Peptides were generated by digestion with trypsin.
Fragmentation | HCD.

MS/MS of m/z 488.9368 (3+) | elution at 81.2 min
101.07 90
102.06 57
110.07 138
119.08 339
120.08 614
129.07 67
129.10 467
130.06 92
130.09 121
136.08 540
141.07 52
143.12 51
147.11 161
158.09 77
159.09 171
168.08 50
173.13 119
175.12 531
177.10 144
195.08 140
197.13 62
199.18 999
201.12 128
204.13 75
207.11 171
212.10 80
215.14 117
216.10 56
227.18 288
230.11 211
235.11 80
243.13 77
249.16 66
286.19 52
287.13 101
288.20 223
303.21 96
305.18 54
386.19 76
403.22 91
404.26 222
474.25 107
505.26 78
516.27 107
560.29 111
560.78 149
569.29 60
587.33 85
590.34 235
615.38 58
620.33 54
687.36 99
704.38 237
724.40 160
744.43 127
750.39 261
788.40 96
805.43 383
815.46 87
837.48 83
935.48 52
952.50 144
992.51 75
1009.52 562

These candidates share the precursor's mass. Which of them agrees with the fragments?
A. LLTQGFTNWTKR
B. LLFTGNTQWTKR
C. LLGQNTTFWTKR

(A)
How many b and y ions match? 12 for A, 5 for B and 5 for C.

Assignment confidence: high, 99%
Matched peaks: 175.12 y1, 303.21 y2, 404.26 y3, 590.34 y4, 704.38 y5, 805.43 y6, 403.22 y6^2, 952.50 y7, 1009.52 y8, 505.26 y8^2, 569.29 y9^2, 227.18 b2, 158.09 y1-NH3, 286.19 y2-NH3, 687.36 y5-NH3, 788.40 y6-NH3, 560.29 y9-H2O^2, 560.78 y9-NH3^2, 199.18 a2, 197.13 internal-LT-H2O, 212.10 internal-TQ-H2O, 215.14 internal-LT, 216.10 internal-TN, 230.11 internal-TQ, 287.13 internal-TQG, 101.07 imm Q, 120.08 imm F, 159.09 imm W